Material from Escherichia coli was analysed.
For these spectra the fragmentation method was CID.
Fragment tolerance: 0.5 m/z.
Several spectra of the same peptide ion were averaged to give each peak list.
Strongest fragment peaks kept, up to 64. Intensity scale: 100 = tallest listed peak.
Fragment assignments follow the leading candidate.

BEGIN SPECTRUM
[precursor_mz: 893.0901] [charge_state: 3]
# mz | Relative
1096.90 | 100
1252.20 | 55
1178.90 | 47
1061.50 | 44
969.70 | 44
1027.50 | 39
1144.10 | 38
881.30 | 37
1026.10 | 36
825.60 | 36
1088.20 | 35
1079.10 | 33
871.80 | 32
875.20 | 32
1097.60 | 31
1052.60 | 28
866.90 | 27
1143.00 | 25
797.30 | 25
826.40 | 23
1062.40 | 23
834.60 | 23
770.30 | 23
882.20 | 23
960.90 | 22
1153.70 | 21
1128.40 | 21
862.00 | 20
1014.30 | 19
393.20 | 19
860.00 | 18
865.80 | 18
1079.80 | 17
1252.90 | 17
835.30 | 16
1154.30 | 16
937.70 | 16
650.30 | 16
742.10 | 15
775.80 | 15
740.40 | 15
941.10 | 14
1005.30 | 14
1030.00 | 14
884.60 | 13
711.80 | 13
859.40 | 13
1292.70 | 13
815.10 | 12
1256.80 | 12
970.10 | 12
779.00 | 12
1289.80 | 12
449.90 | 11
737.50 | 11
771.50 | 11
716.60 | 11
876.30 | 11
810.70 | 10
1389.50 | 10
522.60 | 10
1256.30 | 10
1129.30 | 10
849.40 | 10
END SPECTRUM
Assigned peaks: 393.20 is y3, 449.90 is y7++, 650.30 is y5, 711.80 is b14++, 740.40 is b8, 775.80 is b15++, 797.30 is y6, 941.10 is b18++, 969.70 is y16++, 1026.10 is y17++, 1027.50 is y8, 1061.50 is y18++, 1079.10 is b20++, 1096.90 is y19++, 1128.40 is y9, 1129.30 is y9 isotope, 1143.00 is b21++, 1153.70 is y20++, 1178.90 is b22++, 1252.20 is b23++, 1292.70 is b13
Putative peptide: DGAQLAALRPEVAEQTETM[Oxidation]EQAM[Oxidation]R (99%)
PTMs: oxidation on M19 and oxidation on M23 | Share of listed intensity explained: 43% | From protein: UDP-N-acetylmuramoylalanine--D-glutamate ligase (murD, P14900) | Residues: 373-396 | Residues whose order the peaks leave open: D1-Q4, R9-A13